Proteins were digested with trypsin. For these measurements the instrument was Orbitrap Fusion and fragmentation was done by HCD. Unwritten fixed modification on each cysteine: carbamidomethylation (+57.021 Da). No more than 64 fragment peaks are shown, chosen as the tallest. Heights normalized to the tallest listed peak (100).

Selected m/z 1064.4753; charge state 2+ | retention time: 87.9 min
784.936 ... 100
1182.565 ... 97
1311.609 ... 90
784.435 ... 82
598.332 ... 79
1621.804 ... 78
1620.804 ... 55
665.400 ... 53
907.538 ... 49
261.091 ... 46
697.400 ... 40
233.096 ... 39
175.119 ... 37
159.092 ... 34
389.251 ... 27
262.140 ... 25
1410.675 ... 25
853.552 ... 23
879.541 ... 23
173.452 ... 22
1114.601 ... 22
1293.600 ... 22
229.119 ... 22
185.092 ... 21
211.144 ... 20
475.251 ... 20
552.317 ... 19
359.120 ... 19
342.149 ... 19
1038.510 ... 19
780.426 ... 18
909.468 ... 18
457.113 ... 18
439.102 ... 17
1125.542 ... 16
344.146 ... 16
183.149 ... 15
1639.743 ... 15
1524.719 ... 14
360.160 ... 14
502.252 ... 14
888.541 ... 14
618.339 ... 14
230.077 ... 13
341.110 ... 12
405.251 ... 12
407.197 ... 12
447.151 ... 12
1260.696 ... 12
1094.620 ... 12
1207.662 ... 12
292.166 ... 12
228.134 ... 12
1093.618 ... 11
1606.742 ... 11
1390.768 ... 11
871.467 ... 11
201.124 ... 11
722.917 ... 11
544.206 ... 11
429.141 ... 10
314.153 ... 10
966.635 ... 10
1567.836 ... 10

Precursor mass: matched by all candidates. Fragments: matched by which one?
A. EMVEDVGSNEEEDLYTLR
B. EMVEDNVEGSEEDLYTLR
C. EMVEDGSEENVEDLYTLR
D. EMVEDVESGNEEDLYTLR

Option B: EMVEDNVEGSEEDLYTLR. Matching b and y ions: 11 for A, 15 for B, 10 for C and 11 for D.

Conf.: 99%
Peak identities: y1 (175.119), a2 (233.096), b2 (261.091), int. EDN-H2O (341.110), b3-H2O (342.149), int. VED (344.146), int. EDN (359.120), b3 (360.160), y3 (389.251), y4 (552.317), y5 (665.400), y6 (780.426), y7 (909.468), y8 (1038.510), y9 (1125.542), y10 (1182.565), y11-H2O (1293.600), y11 (1311.609), y12 (1410.675), y13 (1524.719), y14 (1639.743)